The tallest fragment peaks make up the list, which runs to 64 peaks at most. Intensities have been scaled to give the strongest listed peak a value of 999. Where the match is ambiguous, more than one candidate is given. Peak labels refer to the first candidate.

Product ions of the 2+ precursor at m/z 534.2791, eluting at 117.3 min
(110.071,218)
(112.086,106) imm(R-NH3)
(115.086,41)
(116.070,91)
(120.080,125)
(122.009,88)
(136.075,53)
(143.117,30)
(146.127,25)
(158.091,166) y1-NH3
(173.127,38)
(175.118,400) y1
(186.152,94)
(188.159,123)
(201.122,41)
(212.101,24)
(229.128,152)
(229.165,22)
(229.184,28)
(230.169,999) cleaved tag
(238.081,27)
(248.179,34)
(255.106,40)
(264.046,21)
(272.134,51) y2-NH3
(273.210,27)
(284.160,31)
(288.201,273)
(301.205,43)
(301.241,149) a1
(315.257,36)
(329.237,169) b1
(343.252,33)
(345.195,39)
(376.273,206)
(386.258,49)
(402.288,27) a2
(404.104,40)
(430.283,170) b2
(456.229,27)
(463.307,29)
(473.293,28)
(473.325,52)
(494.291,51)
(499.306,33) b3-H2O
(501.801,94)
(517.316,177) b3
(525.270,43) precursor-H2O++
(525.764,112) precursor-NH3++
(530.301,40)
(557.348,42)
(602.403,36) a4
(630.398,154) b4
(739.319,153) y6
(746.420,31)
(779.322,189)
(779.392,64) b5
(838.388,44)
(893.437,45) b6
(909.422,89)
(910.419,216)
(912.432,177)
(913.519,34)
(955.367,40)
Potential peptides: {"(tmt)-VTSLC(mmts)NR": "98%"}
Formula: C40[13C]4H79N12[15N]O13S2
Calculated monoisotopic mass: 1066.5466 Da
Explained intensity: 48%
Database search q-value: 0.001
Neutral mass: 1066.544 Da

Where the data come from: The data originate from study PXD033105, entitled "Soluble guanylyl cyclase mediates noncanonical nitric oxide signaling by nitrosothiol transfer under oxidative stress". The study covers Mus musculus and Rattus norvegicus. Protein digestion was performed with trypsin. The experiment used Q Exactive HF as its mass spectrometer.